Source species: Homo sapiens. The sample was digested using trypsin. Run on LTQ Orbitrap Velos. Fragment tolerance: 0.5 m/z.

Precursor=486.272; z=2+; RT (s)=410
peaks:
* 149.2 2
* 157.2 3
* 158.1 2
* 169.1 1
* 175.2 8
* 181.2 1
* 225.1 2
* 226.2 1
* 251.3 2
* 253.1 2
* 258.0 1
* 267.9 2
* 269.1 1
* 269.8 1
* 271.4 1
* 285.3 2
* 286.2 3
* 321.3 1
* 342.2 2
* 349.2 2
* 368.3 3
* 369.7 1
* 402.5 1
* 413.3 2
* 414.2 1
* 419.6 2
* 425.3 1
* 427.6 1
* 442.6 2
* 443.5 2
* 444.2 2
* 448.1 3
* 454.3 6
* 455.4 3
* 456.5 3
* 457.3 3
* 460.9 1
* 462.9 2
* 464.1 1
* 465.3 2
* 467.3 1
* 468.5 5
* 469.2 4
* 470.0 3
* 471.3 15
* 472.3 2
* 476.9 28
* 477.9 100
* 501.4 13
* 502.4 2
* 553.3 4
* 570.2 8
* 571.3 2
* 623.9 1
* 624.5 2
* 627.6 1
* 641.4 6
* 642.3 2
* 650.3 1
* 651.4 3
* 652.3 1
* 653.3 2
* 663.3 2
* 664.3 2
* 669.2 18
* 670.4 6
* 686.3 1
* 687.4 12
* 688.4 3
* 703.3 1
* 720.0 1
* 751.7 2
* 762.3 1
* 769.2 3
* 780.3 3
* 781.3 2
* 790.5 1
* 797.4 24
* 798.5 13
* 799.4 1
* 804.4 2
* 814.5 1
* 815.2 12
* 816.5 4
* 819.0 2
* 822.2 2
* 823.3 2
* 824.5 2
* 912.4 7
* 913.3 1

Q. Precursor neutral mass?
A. 970.529 Da. Working: subtract the proton mass 1.00728 from the m/z, then multiply by 2.

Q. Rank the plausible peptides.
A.
#1 RQGEVVQR - 90%

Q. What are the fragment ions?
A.
prec-H2O(2+) 476.9
b7 797.4
b6 669.2
b4 471.3
b7 13C 798.5
y4 501.4
y6 687.4
y7 815.2
b5 570.2
y1 175.2
b4-NH3 454.3
b5-NH3 553.3
y2-NH3 286.2
y1-H2O 157.2
b6-H2O 651.4
b7-NH3 780.3
y6 13C 688.4
b4 13C 472.3
b5 13C 571.3
y4 13C 502.4

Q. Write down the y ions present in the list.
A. y1, y4, y6 and y7.

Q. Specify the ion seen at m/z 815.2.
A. The ion y7 gives the peak at m/z 815.2; it corresponds to the last 7 residues (QGEVVQR), charge 1+.

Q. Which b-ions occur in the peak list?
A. b4, b5, b6 and b7.